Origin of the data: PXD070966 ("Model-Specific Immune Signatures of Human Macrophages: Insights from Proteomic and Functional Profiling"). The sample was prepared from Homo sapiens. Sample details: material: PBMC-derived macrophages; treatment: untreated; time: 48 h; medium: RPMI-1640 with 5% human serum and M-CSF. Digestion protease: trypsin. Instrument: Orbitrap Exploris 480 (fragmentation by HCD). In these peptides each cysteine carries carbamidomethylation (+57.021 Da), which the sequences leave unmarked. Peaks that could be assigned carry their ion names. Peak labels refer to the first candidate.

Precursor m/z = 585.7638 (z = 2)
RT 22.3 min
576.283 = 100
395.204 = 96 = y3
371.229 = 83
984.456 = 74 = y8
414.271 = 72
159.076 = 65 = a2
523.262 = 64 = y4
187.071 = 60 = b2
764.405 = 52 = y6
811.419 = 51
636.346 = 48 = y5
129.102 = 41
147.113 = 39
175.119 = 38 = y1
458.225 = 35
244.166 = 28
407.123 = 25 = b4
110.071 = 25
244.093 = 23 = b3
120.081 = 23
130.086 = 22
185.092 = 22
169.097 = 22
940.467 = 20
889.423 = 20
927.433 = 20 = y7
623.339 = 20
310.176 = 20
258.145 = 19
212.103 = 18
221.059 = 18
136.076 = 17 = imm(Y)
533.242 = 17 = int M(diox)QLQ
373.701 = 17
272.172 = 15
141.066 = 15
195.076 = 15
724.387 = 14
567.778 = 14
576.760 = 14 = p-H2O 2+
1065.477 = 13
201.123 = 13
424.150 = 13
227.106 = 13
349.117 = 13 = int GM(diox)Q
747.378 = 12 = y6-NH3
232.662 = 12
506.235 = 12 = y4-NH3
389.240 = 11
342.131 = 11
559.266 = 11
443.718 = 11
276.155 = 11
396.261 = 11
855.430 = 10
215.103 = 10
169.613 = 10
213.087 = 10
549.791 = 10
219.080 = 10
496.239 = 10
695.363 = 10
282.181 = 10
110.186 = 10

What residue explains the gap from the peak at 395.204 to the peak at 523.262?
A residue mass of 128.059, that of glutamine (Q), matches the observed gap of 128.058.

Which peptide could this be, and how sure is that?
DAGM(diox)QLQGYR
Match confidence: 90%
Other candidates: n/a

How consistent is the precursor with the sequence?
Calc. m/z 585.7640, error -0.4 ppm.